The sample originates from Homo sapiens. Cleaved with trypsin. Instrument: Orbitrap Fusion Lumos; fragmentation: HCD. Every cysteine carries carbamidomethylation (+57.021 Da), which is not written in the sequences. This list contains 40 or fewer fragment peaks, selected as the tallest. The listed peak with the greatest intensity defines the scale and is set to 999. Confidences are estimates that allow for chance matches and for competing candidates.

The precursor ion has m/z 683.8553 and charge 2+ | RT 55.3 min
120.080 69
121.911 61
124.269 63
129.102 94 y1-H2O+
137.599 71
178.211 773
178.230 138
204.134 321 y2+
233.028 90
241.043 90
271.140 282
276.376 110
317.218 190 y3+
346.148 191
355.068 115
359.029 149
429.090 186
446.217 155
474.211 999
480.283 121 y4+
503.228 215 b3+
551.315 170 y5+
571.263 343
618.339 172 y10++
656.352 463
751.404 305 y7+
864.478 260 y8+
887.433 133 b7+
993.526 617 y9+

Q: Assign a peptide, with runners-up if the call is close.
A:
- MK(+114.04)EIAEAYLGK | near certain, 99%